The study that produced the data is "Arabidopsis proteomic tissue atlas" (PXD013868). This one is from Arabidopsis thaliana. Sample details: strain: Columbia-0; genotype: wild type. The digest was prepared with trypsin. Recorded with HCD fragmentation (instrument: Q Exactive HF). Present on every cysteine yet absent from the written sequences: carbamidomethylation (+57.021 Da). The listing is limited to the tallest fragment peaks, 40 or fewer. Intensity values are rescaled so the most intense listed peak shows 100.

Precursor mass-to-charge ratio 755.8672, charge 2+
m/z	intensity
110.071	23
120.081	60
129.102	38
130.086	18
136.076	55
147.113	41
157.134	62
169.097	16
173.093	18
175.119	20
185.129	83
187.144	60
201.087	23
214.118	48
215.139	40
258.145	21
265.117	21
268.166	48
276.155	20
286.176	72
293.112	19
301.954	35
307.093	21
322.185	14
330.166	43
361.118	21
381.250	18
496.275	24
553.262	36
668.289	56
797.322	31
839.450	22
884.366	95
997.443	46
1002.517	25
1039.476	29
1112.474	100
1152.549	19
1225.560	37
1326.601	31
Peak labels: 147.11 -> y(1) +K, 553.26 -> y(5), 668.29 -> y(6) +N[+0.9840], 797.32 -> y(7) +E, 884.37 -> y(8) +S, 997.44 -> y(9) +L, 1112.47 -> y(10) +D, 1225.56 -> y(11) +L, 1326.60 -> y(12) +T, 185.13 -> b(2) +LA, 286.18 -> b(3) +T, 129.10 -> y(1)-H2O, 130.09 -> y(1)-NH3, 268.17 -> b(3)-H2O, 381.25 -> b(4)-H2O, 496.28 -> b(5)-H2O, 157.13 -> a(2), 173.09 -> internal-AT, 187.14 -> internal-TL-CO, 215.14 -> internal-TL, 330.17 -> internal-TLD, 120.08 -> immonium F
Best candidate: LATLDLSEN[+0.9840]GFSDK - confident
Modifications: deamidation on N9; Molecular formula: C65H103N15O26; Calculated monoisotopic mass: 1509.7199 Da; Mass error: -0.0 ppm; Bonds covered: 9 of 13; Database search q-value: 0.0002; Measured neutral mass: 1509.720 Da